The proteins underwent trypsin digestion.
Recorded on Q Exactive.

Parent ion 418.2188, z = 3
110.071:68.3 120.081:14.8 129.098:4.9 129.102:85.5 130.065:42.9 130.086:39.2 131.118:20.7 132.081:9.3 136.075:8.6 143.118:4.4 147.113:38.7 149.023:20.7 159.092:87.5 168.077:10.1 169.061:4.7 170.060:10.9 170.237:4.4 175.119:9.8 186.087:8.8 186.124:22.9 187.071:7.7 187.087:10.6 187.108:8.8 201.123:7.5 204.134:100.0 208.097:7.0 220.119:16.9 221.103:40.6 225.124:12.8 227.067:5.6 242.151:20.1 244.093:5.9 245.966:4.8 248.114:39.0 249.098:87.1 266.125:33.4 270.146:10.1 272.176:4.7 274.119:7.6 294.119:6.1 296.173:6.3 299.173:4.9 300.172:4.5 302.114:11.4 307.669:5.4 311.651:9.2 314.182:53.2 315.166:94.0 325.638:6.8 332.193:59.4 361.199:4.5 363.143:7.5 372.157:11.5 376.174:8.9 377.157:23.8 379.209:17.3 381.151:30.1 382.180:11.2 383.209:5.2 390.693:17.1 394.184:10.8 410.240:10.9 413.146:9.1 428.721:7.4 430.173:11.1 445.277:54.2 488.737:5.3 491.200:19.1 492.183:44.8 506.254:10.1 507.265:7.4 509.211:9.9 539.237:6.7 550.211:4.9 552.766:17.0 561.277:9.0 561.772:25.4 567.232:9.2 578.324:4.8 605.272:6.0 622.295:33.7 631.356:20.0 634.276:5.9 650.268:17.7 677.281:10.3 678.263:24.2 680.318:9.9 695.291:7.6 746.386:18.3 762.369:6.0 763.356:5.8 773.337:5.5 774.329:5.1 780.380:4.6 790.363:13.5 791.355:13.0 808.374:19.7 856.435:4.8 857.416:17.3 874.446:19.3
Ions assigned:
y(1) +K 147.113
y(2) +G 204.134
y(3) +Q 332.193
y(4) +L 445.277
y(5) +W 631.356
y(6) +D 746.386
y(7) +Q 874.446
y(8)(2+) +H 506.254
b(2) +IQ 242.151
b(3) +H 379.209
b(4) +Q 507.265
b(5) +D 622.295
b(5)(2+) 311.651
b(6) +W 808.374
y(1)-H2O 129.102
y(1)-NH3 130.086
y(2)-H2O 186.124
y(2)-NH3 187.108
y(3)-H2O 314.182
y(3)-NH3 315.166
y(5)-NH3(2+) 307.669
y(7)-H2O 856.435
y(7)-NH3 857.416
y(7)-H2O(2+) 428.721
y(9)-H2O(2+) 561.277
y(9)-NH3(2+) 561.772
b(2)-NH3 225.124
b(3)-H2O 361.199
b(5)-NH3 605.272
b(6)-H2O 790.363
b(6)-NH3 791.355
a(6) 780.380
int QG 186.087
int QD 244.093
int QH 266.125
int WL-CO 272.176
int DW-CO 274.119
int LQG 299.173
int WL 300.172
int DW 302.114
int HQD 381.151
int QHQ 394.184
int QDW 430.173
int QHQD 509.211
int HQDW 567.232
immonium H 110.071
immonium W 159.092
Proposed sequence: IQHQDWLQGK
Confidence: 0.99
Theoretical neutral mass: 1251.6360 Da | Precursor error: -1.2 ppm | Share of listed intensity explained: 61% | Backbone bonds with an ion: 8 of 9 | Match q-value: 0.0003 | Residues whose order the peaks leave open: I1-Q2